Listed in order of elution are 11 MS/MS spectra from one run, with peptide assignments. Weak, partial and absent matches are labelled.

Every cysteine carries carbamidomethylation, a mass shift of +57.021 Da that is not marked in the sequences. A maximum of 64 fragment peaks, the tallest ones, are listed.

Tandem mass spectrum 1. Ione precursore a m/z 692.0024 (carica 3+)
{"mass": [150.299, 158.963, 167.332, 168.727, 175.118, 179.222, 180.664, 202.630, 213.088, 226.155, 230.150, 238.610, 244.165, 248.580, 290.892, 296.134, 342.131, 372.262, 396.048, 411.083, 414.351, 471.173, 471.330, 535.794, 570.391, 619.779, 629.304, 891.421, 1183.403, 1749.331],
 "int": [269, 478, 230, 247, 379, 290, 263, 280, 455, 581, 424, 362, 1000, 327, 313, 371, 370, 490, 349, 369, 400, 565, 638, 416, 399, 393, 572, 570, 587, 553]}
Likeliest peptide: TKPDEEGGGGDEGSSTVVKPK
Confidence: 0.90
Lower-ranked matches: none in contention
PTMs: none
Backbone bonds with an ion: 5 of 20
Organism: Madurella mycetomatis
Neutral mass: 2072.985 Da
Residues the ladder does not order: T1-K2, P3-T16, P20-K21
Ions assigned:
y_2-18 226.155
b_2 230.150
y_2 244.165
PDE internal 342.131
y_3 372.262
PDEE internal 471.173
y_4 471.330
y_5 570.391

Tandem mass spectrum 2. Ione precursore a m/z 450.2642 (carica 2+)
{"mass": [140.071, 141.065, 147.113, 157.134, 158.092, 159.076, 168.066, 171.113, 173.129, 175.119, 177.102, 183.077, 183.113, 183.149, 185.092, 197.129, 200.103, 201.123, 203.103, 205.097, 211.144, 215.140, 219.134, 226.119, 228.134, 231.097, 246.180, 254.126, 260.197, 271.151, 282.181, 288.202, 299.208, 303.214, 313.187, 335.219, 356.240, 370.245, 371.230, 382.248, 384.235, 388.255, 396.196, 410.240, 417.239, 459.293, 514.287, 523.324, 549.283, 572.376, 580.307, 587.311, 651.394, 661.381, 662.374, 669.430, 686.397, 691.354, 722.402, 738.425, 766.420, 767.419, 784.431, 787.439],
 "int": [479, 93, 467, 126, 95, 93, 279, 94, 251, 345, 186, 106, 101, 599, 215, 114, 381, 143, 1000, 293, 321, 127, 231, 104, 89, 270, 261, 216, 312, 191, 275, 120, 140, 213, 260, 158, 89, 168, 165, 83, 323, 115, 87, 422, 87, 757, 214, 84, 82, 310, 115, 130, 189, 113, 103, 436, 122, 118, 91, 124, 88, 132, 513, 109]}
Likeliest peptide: TEPIAQLK
Confidence: 0.95
Lower-ranked matches: none in contention
PTMs: none
Backbone bonds with an ion: 6 of 7
Organism: Madurella mycetomatis
Neutral mass: 898.514 Da
Residues the ladder does not order: T1-E2
Ions assigned:
y_1 147.113
a_2 203.103
b_2 231.097
y_2 260.197
PIA internal 282.181
IAQ internal 313.187
y_6^2 335.219
y_3-18 370.245
y_3-17 371.230
y_3 388.255
PIAQ internal 410.240
y_4 459.293
PIAQL internal 523.324
y_5 572.376
y_6 669.430

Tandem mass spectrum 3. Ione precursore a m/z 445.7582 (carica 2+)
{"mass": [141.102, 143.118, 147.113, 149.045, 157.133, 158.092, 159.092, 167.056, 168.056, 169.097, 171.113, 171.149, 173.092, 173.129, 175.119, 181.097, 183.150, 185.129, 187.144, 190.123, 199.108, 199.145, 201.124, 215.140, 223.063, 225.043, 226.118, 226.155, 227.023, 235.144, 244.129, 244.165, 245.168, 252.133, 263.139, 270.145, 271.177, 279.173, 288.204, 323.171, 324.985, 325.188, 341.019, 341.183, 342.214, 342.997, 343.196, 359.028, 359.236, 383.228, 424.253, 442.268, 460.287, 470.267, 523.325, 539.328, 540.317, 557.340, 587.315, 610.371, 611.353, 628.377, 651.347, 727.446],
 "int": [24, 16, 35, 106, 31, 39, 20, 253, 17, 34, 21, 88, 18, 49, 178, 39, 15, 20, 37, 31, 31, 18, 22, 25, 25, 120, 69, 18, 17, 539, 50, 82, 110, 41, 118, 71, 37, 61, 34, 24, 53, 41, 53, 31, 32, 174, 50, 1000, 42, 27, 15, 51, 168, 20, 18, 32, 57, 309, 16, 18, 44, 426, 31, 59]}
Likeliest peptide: (+42.01)-KYPTAIR
Confidence: 0.90
Lower-ranked matches: none in contention
PTMs: acetylation on the N-terminus
Backbone bonds with an ion: 6 of 6
Organism: Madurella mycetomatis
Neutral mass: 889.502 Da
Residues the ladder does not order: none
Ions assigned:
a_1 143.118
y_1-17 158.092
b_1 171.113
y_1 175.119
y_2-17 271.177
y_5^2 279.173
y_2 288.204
y_3-17 342.214
y_3 359.236
y_4 460.287
y_5-18 539.328
y_5-17 540.317
y_5 557.340

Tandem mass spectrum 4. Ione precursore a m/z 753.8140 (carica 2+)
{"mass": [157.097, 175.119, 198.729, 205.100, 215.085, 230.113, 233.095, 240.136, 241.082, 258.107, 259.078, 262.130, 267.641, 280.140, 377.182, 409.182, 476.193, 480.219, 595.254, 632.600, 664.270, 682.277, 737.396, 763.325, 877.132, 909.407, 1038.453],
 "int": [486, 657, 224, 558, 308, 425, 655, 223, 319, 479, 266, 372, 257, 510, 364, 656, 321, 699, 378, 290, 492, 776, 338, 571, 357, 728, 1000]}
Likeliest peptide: no reliable match
Neutral mass: 1505.613 Da

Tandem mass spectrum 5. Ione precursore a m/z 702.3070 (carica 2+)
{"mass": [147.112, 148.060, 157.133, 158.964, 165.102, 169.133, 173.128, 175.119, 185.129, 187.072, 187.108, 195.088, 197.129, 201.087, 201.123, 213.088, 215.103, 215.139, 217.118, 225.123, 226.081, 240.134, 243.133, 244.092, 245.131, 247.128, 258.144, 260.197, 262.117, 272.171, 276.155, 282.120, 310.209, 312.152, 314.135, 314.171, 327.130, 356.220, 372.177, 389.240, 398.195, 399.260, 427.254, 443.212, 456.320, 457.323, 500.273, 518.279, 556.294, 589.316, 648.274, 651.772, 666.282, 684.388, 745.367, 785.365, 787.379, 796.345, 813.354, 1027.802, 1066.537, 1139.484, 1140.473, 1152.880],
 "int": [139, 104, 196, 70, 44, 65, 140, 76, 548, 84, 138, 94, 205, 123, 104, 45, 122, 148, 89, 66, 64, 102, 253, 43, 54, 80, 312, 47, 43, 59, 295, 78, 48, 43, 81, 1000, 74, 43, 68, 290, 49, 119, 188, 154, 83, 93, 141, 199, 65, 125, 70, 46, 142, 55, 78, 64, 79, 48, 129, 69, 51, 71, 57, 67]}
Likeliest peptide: no confident match
Neutral mass: 1402.599 Da

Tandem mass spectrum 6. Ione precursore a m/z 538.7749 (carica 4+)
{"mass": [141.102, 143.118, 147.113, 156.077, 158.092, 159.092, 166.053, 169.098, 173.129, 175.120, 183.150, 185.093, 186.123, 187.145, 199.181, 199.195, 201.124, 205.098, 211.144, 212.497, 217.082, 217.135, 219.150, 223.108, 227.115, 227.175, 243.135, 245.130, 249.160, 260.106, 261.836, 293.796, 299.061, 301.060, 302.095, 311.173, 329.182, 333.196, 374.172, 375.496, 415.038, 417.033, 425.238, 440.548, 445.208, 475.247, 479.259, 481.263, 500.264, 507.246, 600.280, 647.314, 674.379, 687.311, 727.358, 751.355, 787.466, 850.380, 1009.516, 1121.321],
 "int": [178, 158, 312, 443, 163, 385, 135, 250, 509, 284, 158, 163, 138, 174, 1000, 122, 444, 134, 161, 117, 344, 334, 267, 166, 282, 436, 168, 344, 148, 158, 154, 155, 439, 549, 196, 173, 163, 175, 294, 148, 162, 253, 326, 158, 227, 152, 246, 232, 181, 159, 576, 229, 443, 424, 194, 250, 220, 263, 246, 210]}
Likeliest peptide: unassigned
Neutral mass: 2151.070 Da

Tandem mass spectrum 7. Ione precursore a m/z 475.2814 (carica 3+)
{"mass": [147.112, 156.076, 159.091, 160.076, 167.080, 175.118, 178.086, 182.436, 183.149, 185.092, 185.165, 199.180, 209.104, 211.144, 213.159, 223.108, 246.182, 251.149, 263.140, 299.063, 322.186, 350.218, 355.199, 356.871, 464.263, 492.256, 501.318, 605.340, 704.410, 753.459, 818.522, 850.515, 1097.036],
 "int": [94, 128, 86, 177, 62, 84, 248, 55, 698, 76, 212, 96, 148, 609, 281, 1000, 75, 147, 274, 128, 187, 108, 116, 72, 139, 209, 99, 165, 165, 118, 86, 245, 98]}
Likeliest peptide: unidentified
Neutral mass: 1422.822 Da

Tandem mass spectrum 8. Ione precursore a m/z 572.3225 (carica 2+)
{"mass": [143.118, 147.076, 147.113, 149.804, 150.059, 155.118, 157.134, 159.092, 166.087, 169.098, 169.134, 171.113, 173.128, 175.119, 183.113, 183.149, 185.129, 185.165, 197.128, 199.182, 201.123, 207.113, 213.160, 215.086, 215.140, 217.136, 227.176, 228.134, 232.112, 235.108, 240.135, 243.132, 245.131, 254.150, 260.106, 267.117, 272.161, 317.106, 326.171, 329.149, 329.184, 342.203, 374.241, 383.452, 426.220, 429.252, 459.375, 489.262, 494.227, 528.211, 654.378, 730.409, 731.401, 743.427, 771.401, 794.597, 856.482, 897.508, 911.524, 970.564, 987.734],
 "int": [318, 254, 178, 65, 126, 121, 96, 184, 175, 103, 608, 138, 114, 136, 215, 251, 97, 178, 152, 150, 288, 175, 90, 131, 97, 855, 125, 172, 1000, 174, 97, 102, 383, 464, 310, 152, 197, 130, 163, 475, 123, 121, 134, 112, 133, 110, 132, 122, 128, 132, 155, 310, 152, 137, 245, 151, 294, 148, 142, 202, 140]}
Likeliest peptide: no peptide assigned
Neutral mass: 1142.630 Da

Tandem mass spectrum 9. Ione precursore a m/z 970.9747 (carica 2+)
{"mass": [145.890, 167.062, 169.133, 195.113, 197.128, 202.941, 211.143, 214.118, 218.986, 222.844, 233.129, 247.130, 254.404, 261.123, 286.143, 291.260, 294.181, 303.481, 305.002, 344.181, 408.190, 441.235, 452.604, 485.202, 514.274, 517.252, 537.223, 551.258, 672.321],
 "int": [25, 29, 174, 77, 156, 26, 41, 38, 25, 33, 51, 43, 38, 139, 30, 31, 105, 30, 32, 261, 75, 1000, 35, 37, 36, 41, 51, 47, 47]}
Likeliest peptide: VNTGTADGVEQSVELPPVE
Confidence: 0.60
Lower-ranked matches: none in contention
Neutral mass: 1939.935 Da
Ions assigned:
PV-28 internal 169.133
PP internal 195.113
PV internal 197.128
LP internal 211.143
b_2 214.118
y_2 247.130
PPV internal 294.181
y_3 344.181
y_4 441.235

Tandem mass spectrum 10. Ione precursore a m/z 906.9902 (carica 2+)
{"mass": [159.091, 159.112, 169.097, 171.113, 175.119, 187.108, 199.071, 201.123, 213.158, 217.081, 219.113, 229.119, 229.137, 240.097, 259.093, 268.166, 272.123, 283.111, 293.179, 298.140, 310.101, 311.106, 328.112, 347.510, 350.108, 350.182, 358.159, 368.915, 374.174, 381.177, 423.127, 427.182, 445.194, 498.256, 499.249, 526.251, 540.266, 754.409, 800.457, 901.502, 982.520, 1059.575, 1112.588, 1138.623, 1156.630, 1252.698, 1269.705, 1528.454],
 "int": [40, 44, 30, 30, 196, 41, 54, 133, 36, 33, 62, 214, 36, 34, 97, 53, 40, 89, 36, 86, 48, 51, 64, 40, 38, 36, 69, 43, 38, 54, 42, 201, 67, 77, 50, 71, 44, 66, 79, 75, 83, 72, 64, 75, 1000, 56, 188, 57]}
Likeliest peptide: TDEVLVPVIRDMNRR
Confidence: 0.80
Lower-ranked matches: none in contention
Neutral mass: 1811.966 Da
Ions assigned:
y_1 175.119
b_2-18 199.071
EV-28 internal 201.123
VL internal 213.158
b_2 217.081
EV internal 229.119
b_3-18 328.112
b_4-18 427.182
b_4 445.194
b_5-18 540.266
b_7 754.409
y_8 1059.575
y_9-18 1138.623
y_9 1156.630

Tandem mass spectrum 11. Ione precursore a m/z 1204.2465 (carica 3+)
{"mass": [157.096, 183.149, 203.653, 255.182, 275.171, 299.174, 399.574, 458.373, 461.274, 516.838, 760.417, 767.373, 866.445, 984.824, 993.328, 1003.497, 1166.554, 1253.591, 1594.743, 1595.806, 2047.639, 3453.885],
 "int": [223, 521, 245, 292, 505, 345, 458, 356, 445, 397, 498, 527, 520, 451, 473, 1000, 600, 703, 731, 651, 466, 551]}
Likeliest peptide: WVQAAGATVVSEGSDSGVEVSPLMSYGGEGLESVAGK
Confidence: 0.60
Lower-ranked matches: none in contention
Neutral mass: 3609.718 Da
Ions assigned:
GV internal 157.096
y_3 275.171
y_5 461.274
y_8 760.417
b_8-18 767.373
b_9-18 866.445
y_11 1003.497
y_12 1166.554
y_13 1253.591
y_16 1594.743

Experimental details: Sample species: Madurella mycetomatis. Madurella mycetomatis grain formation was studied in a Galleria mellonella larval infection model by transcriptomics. enzyme=trypsin. Instrument used: Q Exactive. Fragmentation used: HCD.